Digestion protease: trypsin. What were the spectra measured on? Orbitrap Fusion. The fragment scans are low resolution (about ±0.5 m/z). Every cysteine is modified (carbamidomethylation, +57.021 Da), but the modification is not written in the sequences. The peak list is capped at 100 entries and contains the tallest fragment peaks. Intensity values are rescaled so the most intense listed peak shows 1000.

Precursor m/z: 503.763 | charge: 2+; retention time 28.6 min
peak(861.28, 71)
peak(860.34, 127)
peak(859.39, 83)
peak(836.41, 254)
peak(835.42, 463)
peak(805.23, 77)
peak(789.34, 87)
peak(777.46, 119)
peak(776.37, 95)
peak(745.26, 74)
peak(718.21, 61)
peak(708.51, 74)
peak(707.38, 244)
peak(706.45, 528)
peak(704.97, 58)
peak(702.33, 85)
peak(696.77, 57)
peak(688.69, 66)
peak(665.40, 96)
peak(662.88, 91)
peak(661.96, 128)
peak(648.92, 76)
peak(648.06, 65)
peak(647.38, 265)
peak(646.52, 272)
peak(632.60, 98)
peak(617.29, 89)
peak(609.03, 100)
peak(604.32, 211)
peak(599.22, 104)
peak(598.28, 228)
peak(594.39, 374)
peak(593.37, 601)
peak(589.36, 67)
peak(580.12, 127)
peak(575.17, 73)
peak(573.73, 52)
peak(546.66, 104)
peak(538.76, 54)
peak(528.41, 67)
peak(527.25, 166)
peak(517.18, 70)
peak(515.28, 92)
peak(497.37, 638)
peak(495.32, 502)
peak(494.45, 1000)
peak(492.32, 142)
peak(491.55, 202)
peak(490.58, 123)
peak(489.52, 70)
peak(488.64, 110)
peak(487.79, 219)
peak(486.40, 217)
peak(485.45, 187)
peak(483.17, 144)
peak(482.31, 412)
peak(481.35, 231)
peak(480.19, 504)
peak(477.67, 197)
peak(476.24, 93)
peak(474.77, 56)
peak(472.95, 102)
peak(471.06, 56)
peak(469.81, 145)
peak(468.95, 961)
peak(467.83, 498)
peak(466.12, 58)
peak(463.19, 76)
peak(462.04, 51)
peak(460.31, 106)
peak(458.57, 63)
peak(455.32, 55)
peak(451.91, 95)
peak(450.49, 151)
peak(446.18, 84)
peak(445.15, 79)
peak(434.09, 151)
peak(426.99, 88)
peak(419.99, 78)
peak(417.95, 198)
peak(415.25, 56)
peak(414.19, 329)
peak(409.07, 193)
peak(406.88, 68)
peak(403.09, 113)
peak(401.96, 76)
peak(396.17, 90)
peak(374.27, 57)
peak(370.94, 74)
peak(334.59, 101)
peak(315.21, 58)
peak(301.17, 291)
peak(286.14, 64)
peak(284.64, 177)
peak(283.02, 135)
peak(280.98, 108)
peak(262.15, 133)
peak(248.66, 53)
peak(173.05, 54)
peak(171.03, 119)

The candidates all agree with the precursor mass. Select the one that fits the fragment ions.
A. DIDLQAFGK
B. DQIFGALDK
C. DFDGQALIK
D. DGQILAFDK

Best fit: D
How many b and y ions does each candidate match? 2 for A, 5 for B, 3 for C and 14 for D.

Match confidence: 99%
Peak identities: 262.15 is y2; 480.19 is y4; 593.37 is y5; 706.45 is y6; 417.95 is y7 2+; 173.05 is b2; 301.17 is b3; 414.19 is b4; 527.25 is b5; 598.28 is b6; 860.34 is b8; 463.19 is y4-NH3; 283.02 is b3-H2O; 396.17 is b4-H2O; 494.45 is parent-H2O 2+; 415.25 is b4 iso1; 528.41 is b5 iso1; 599.22 is b6 iso1; 707.38 is y6 iso1; 861.28 is b8 iso1